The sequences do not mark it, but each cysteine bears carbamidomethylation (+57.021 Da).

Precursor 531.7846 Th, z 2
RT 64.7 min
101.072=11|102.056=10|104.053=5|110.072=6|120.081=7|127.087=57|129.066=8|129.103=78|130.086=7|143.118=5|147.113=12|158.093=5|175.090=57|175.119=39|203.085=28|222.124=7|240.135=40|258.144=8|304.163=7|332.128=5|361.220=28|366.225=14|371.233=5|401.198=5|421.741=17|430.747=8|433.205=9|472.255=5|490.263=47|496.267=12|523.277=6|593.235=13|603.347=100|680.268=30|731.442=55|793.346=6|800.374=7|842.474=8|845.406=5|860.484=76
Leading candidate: AMEKLESVR
Confidence in the match: confident
PTMs: none | Intensity explained: 67% | From protein: Structural maintenance of chromosomes protein 1A (SMC1A, Q14683) | Residues: 1027-1035 | Protein's organism: Homo sapiens | Residues the ladder does not order: S7-V8
Explained peaks: 102.06 [imm E] | 104.05 [imm M] | 158.09 [y1-NH3] | 175.09 [a2] | 175.12 [y1] | 203.09 [b2] | 240.14 [int EK-H2O] | 258.14 [int EK] | 332.13 [b3] | 361.22 [y3] | 366.23 [y6²⁺] | 371.23 [int EKL] | 421.74 [y7-H2O²⁺] | 430.75 [y7²⁺] | 472.26 [y4-H2O] | 490.26 [y4] | 496.27 [y8²⁺] | 523.28 [precursor-NH3²⁺] | 603.35 [y5] | 731.44 [y6] | 842.47 [y7-H2O] | 860.48 [y7]

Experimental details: The sample originates from Homo sapiens. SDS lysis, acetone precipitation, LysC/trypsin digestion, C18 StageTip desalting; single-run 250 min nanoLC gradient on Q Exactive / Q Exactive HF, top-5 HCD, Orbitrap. Recorded for this sample: material: cell line; strain: PEO1. For digestion, trypsin was used. Dissociation method: HCD.